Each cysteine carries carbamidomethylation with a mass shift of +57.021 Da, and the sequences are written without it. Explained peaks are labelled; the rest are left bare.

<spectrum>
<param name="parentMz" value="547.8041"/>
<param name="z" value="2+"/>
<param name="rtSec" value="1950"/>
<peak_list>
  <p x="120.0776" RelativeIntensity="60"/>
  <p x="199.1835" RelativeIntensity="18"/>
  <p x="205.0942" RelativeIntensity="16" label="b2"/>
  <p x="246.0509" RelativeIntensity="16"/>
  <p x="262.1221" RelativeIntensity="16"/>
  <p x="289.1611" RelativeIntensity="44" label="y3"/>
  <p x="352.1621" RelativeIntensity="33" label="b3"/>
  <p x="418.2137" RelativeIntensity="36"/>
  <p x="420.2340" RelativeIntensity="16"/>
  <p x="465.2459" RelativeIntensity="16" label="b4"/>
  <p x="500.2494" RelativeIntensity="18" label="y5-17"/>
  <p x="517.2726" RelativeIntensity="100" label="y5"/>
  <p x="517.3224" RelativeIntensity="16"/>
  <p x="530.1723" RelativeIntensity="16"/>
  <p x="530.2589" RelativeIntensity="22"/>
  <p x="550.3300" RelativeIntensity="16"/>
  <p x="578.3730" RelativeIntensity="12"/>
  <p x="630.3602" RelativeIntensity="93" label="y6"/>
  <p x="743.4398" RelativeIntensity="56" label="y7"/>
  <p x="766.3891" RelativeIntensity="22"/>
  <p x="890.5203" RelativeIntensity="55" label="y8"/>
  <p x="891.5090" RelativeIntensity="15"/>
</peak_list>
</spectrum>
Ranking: {"GFFLLVEGGR": "confident"}
Modified residues: none
Elemental formula: C52H79N13O13
Mass error: +1.5 ppm
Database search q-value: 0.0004
Precursor neutral mass: 1093.594 Da
Order taken from the database: G1-F2, V6-E7, G8-R10

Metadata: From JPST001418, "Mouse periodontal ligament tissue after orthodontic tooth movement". organism=Mus musculus. The study profiles the extracellular matrix proteome of mouse molar periodontal ligament and how it changes under mechanical loading. Orthodontic tooth movement was induced with a coil spring for 14 days, the contralateral molar served as control, and the mesial (compression) and distal (tension) sides of the ligament were laser-microdissected and analysed separately. The sample: strain: C57BL/6J; material: periodontal ligament, distal side (tension); treatment: none (contralateral control molar); time: 14 days. The digesting enzyme was trypsin. Instrument of acquisition: TripleTOF 5600.